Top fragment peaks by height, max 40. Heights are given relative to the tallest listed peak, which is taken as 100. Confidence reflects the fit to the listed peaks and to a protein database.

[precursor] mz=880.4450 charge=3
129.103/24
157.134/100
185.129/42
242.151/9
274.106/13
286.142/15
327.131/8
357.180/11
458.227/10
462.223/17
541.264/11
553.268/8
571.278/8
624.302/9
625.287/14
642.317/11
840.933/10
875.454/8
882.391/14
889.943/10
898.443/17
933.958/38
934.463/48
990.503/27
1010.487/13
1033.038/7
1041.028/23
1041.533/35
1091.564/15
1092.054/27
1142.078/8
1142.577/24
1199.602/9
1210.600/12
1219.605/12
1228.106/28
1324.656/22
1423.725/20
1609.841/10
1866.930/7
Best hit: ALGDTTTLADASVVNSLKEQYKDEA
Certainty: 0.99
Molecular formula: C112H183N29O44 | Theoretical neutral mass: 2638.2974 Da | Precursor error: +6.0 ppm | Share of listed intensity explained: 84% | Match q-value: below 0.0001 | Protein's organism: Acididesulfobacillus acetoxydans | Measured neutral mass: 2638.313 Da
Matched peaks:
| m/z | ion |
|---|---|
| 157.134 | a2 |
| 934.463 | y17++ 13C |
| 185.129 | b2 |
| 933.958 | y17++ |
| 1041.533 | y19++ 13C |
| 1228.106 | y23++ |
| 990.503 | y18++ |
| 1041.028 | y19++ |
| 1324.656 | y11 |
| 1423.725 | y12 |
| 898.443 | y16++ |
| 462.223 | y4 |
| 1091.564 | y20++ |
| 286.142 | int(LGD) |
| 882.391 | y7 |
| 625.287 | y5 |
| 274.106 | int(GDT) |
| 1010.487 | y8 |
| 1210.600 | y10 |
| 1219.605 | y23-NH3++ |
| 541.264 | b6-H2O |
| 642.317 | b7-H2O |
| 357.180 | b4 |
| 458.227 | b5 |
| 840.933 | y15++ |
| 1609.841 | y14 |
| 889.943 | y16-NH3++ |
| 1199.602 | y22++ |
| 242.151 | b3 |
| 1142.078 | y21++ |
| 1866.930 | y17 |

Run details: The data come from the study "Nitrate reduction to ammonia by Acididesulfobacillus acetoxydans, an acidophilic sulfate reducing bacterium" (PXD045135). The specimen is from Acididesulfobacillus acetoxydans. Conditions of this sample: strain: DSM 29876; material: cells; medium: anoxic basal medium with glycerol and yeast extract; time: mid-exponential phase; treatment: sulfate as electron acceptor (20 mM sulfate). For digestion, trypsin was used. Mass spectrometer: Orbitrap Exploris 480. Fragmentation method: HCD.